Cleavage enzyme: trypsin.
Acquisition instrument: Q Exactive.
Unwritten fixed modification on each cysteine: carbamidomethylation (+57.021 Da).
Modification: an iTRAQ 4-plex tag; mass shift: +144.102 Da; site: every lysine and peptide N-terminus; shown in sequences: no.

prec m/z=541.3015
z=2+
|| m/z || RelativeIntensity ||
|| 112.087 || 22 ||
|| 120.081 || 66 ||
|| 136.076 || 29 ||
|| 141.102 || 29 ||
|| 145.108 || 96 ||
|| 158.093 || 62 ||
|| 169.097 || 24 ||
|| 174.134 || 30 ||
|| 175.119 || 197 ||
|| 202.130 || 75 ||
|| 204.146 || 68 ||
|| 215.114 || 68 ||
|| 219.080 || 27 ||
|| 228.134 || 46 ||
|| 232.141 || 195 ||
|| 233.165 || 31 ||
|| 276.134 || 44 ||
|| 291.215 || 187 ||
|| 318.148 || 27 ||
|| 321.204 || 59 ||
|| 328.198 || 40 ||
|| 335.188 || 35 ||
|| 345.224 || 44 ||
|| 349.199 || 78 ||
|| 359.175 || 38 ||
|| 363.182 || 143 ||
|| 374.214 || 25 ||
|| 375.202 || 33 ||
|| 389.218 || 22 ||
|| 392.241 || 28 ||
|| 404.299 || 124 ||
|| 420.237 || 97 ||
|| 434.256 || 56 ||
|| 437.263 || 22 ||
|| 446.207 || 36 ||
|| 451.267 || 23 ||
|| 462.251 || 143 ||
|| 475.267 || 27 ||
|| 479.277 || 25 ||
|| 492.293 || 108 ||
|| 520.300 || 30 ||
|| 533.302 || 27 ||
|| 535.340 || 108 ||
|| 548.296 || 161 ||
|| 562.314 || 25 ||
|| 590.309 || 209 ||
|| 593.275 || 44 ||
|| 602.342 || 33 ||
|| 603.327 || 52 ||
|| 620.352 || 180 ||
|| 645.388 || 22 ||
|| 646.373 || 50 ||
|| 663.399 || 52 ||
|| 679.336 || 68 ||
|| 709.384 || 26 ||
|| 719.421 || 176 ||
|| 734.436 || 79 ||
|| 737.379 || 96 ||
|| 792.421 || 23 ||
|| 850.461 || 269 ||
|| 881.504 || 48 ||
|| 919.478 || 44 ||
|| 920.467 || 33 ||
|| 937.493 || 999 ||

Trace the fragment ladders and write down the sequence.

Neutral precursor mass: 1080.588 Da, from m/z 541.3015 at charge 2+.

Beginning at water plus a proton (19.018), read the y ions from the C-terminus:
y1 175.119: +156.101 = R
y3 345.224: +170.105 = a gap (could be A + V, or G + L/I, in either order)
y4 492.293: +147.069 = F
y5 620.352: +128.059 = Q
y6 719.421: +99.069 = V
From the final y ion to the full peptide (MH+): 362.17 = a gap (could be A + M(+15.99), or M + S, after taking off the terminal +144.10, in either order)

The b series goes from the N-terminus, and its starting value is a proton (1.007):
b1 232.141: +231.134 = S with the terminal +144.10
b2 363.182: +131.041 = M
b3 462.251: +99.069 = V
b4 590.309: +128.058 = Q
b5 737.379: +147.070 = F
b6 850.461: +113.082 = L/I
Going from the last b ion to the whole peptide (MH+ minus water): 213.12 = a gap (could be G + R, or N + V, in either order)

The complement of y 175.119 lies 57.02 from b 850.461: G

The peptide comes out as SMVQFIGR, calculated mass 1080.587 Da. The ladders do not distinguish L from I.

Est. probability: 0.99
Ions assigned:
* 112.087 = imm. R-NH3
* 120.081 = imm. F
* 145.108 = cleaved tag
* 158.093 = y1-NH3
* 175.119 = y1
* 204.146 = a1
* 215.114 = y2-NH3
* 228.134 = int VQ
* 232.141 = b1
* 276.134 = int QF
* 328.198 = y3-NH3
* 335.188 = a2
* 345.224 = y3
* 359.175 = int MVQ
* 363.182 = b2
* 375.202 = int VQF
* 389.218 = int QFI
* 434.256 = a3
* 462.251 = b3
* 475.267 = y4-NH3
* 492.293 = y4
* 562.314 = a4
* 590.309 = b4
* 603.327 = y5-NH3
* 620.352 = y5
* 709.384 = a5
* 719.421 = y6
* 737.379 = b5
* 850.461 = b6